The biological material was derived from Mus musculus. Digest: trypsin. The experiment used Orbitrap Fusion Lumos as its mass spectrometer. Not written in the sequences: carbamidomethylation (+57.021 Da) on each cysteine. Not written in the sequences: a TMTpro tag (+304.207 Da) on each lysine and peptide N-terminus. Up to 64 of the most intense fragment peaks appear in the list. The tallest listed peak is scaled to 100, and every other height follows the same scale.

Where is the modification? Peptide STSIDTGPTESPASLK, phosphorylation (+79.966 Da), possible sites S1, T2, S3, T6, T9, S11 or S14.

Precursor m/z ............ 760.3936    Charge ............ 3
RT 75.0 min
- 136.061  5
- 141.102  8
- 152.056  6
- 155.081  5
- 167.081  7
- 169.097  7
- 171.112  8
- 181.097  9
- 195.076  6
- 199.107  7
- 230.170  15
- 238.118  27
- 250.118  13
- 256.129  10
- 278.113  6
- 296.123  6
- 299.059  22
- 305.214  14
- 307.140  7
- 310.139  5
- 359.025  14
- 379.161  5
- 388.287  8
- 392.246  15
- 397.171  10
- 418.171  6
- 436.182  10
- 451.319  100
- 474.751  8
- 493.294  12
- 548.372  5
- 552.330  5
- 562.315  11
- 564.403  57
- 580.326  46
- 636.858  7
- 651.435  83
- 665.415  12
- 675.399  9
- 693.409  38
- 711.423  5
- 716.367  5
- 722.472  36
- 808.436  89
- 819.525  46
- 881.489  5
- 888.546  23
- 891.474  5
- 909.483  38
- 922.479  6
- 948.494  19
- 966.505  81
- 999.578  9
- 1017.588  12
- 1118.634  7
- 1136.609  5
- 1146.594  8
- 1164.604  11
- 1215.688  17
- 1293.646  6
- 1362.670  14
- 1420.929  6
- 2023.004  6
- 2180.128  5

Ion(s) b9 at 1164.604 and b10 at 1293.646: match for S11, no match for T9. ion(s): y3 at 651.435, y4 at 722.472 and y5 at 819.525 | fits: S11 | does not fit: S14. b6 at 909.483, b7 at 966.505 and b9 at 1164.604: consistent with S11, not with T6. The modification is placed on S11, which gives STSIDTGPTES[Phospho]PASLK.

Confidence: 99%
Matched peaks:
141.10,int PA-CO
155.08,int GP
169.10,int PA
171.11,int PT-CO
181.10,int PT-H2O
199.11,int PT
238.12,int TGP-H2O
256.13,int TGP
305.21,tag ion
392.25,b1
451.32,y1
493.29,b2
552.33,a3
562.32,b3-H2O
564.40,y2
580.33,b3
636.86,y10-H3PO4^2+
651.44,y3
665.42,a4
675.40,b4-H2O
693.41,b4
722.47,y4
808.44,b5
819.53,y5
881.49,a6
888.55,y6-H3PO4
891.47,b6-H2O
909.48,b6
948.49,b7-H2O
966.51,b7
1017.59,y7-H3PO4
1118.63,y8-H3PO4
1136.61,a9
1146.59,b9-H2O
1164.60,b9
1215.69,y9-H3PO4
1293.65,b10
1362.67,b11-H3PO4